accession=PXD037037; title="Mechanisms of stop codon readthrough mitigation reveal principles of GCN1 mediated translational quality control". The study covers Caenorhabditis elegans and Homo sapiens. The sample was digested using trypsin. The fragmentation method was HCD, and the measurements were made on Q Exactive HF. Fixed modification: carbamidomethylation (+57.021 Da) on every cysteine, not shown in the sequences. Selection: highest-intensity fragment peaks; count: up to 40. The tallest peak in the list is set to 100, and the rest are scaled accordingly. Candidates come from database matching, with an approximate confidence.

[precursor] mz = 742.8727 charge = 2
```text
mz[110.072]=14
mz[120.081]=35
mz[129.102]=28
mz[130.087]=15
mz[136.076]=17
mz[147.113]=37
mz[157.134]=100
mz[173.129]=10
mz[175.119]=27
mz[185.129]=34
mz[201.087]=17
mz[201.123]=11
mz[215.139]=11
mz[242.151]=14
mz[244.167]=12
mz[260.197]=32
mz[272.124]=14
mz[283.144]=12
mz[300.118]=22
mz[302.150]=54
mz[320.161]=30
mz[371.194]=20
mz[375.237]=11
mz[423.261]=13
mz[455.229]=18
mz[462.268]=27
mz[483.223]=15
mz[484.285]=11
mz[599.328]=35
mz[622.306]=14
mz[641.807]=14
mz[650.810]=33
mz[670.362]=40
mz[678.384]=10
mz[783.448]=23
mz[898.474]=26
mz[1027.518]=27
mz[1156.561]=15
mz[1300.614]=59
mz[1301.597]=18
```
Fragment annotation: {"110.07": "H immonium", "157.13": "a2", "173.13": "int SI-CO", "175.12": "y1", "185.13": "b2", "201.12": "int SI", "242.15": "b3", "375.24": "y3", "462.27": "y4", "599.33": "y5", "622.31": "y11^2", "641.81": "y12-H2O^2", "650.81": "y12^2", "670.36": "y6", "783.45": "y7", "898.47": "y8", "1027.52": "y9", "1156.56": "y10", "1300.61": "y12"}
Proposed sequence: AIGSEEDLAHSSIR
Probability correct: 0.65
Close rivals: AIGTDEDLAHSSIR [0.30]
The fragments do not clearly separate these candidates.